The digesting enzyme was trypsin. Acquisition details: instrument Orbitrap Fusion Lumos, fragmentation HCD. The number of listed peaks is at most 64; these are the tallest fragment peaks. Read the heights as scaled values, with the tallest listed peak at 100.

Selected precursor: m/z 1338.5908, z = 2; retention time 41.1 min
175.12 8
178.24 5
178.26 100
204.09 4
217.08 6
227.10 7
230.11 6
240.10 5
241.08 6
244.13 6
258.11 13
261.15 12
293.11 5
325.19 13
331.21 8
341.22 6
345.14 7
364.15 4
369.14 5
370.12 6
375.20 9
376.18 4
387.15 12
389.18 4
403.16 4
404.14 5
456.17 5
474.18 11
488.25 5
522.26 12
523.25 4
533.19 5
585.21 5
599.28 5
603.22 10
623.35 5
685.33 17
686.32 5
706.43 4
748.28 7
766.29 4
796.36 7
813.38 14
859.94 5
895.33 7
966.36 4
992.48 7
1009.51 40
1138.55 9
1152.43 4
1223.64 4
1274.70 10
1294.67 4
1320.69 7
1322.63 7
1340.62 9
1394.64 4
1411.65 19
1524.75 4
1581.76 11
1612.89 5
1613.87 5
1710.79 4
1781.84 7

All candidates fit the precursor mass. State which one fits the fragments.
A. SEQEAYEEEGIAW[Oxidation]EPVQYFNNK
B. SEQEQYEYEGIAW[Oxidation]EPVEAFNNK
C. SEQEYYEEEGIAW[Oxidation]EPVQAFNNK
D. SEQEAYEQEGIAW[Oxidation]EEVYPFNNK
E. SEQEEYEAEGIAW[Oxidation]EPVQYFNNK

SEQEEYEAEGIAW[Oxidation]EPVQYFNNK, option E.

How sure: 0.90
Peak labels: 217.08 (b(2)+), 227.10 (int. EP), 230.11 (int. EQ-CO), 240.10 (int. EQ-H2O), 244.13 (y(2)-NH3+), 258.11 (int. EQ), 261.15 (y(2)+), 293.11 (int. EY), 325.19 (int. PVQ), 345.14 (b(3)+), 364.15 (int. YEA), 369.14 (int. EQE-H2O), 375.20 (y(3)+), 387.15 (int. EQE), 403.16 (int. AW[Oxidation]E), 456.17 (b(4)-H2O+), 474.18 (b(4)+), 488.25 (int. PVQY), 522.26 (y(4)+), 585.21 (b(5)-H2O+), 603.22 (b(5)+), 685.33 (y(5)+), 748.28 (b(6)-H2O+), 766.29 (b(6)+), 796.36 (y(6)-NH3+), 813.38 (y(6)+), 895.33 (b(7)+), 966.36 (b(8)+), 992.48 (y(8)-NH3+), 1009.51 (y(8)+), 1138.55 (y(9)+), 1152.43 (b(10)+), 1340.62 (y(10)+), 1394.64 (y(11)-NH3+), 1411.65 (y(11)+), 1524.75 (y(12)+), 1581.76 (y(13)+), 1781.84 (y(15)+)